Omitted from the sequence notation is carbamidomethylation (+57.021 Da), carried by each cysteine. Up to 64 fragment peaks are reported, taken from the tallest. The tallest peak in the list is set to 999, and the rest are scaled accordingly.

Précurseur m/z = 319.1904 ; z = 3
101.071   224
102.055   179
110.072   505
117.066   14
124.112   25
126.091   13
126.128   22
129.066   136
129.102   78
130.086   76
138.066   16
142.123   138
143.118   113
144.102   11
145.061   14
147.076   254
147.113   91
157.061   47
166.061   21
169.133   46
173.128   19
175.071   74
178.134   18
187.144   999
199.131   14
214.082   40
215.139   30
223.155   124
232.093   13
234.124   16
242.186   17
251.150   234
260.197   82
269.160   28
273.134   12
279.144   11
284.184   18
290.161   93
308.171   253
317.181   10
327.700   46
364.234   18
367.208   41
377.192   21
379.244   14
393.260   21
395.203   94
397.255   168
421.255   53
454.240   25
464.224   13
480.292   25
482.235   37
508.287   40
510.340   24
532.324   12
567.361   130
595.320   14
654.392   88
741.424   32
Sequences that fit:
* TISSGIHLK (prob. 99%)
Mass error: -0.5 ppm
Backbone bonds with an ion: 7 of 8
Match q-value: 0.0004
Protein's organism: Mus musculus
Neutral mass: 954.549 Da
Peak assignments:
101.071   224 <?>
102.055   179 <?>
110.072   505 <imm. H>
117.066   14 <int(SG-CO)>
124.112   25 <?>
126.091   13 <?>
126.128   22 <?>
129.066   136 <?>
129.102   78 <y1-H2O>
130.086   76 <y1-NH3>
138.066   16 <?>
142.123   138 <?>
143.118   113 <?>
144.102   11 <?>
145.061   14 <int(SG)>
147.076   254 <int(SS-CO)>
147.113   91 <y1>
157.061   47 <int(SS-H2O)>
166.061   21 <?>
169.133   46 <?>
173.128   19 <?>
175.071   74 <int(SS)>
178.134   18 <?>
187.144   999 <a2>
199.131   14 <y3++>
214.082   40 <int(SSG-H2O)>
215.139   30 <b2>
223.155   124 <int(IH-CO)>
232.093   13 <int(SSG)>
234.124   16 <?>
242.186   17 <y2-H2O>
251.150   234 <int(IH)>
260.197   82 <y2>
269.160   28 <?>
273.134   12 <?>
279.144   11 <?>
284.184   18 <y5++>
290.161   93 <?>
308.171   253 <int(GIH)>
317.181   10 <?>
327.700   46 <y6++>
364.234   18 <int(IHL)>
367.208   41 <?>
377.192   21 <?>
379.244   14 <y3-H2O>
393.260   21 <?>
395.203   94 <int(SGIH)>
397.255   168 <y3>
421.255   53 <int(GIHL)>
454.240   25 <?>
464.224   13 <?>
480.292   25 <?>
482.235   37 <?>
508.287   40 <?>
510.340   24 <y4>
532.324   12 <?>
567.361   130 <y5>
595.320   14 <?>
654.392   88 <y6>
741.424   32 <y7>

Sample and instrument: The sample under study is from Mus musculus. Sample conditions: strain: CD1; material: plasma; extract: heparin-bound fraction; health: normal pancreas. The sample was digested using trypsin. Data were collected on Q Exactive.